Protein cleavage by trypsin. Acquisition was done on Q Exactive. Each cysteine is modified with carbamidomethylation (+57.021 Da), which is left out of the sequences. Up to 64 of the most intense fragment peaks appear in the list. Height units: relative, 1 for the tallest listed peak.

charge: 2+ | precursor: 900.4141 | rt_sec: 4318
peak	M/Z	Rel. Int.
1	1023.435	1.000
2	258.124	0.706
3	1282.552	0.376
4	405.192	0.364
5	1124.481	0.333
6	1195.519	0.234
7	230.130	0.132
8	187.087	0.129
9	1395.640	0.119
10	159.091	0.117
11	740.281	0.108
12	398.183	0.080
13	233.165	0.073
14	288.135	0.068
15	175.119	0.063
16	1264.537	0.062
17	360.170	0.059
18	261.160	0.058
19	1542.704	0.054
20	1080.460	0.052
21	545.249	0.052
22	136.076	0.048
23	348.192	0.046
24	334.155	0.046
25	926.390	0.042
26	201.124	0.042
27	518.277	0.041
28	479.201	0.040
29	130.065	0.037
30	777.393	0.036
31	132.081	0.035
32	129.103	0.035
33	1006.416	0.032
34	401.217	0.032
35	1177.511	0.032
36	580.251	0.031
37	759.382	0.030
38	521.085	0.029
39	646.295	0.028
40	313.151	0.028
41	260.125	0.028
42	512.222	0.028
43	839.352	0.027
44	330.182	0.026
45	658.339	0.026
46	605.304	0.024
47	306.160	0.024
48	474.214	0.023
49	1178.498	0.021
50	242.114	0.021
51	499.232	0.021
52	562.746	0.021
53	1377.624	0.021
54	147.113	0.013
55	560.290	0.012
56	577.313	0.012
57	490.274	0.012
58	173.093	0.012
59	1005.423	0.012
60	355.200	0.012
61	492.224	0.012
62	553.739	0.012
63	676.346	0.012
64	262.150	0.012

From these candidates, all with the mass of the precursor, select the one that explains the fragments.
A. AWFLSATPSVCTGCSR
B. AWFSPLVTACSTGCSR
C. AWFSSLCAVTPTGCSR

A, namely AWFLSATPSVCTGCSR.

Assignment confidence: 99%
Fragment assignments: 159.09: immonium W | 173.09: int. AT | 175.12: y1 | 201.12: int. LS | 230.13: a2 | 233.17: int. FL-28 | 242.11: int. SAT-18 | 258.12: b2 | 260.13: int. SAT | 261.16: int. FL | 262.15: y2 | 306.16: int. WF-28 | 330.18: int. FLS-18 | 334.16: int. WF | 348.19: int. FLS | 405.19: b3 | 479.20: y4 | 512.22: y9(2+) | 518.28: b4 | 553.74: y10-18(2+) | 562.75: y10(2+) | 577.31: a5 | 580.25: y5 | 605.30: b5 | 658.34: b6-18 | 676.35: b6 | 740.28: y6 | 759.38: b7-18 | 777.39: b7 | 839.35: y7 | 926.39: y8 | 1005.42: y9-18 | 1006.42: y9-17 | 1023.44: y9 | 1124.48: y10 | 1177.51: y11-18 | 1178.50: y11-17 | 1195.52: y11 | 1264.54: y12-18 | 1282.55: y12 | 1377.62: y13-18 | 1395.64: y13 | 1542.70: y14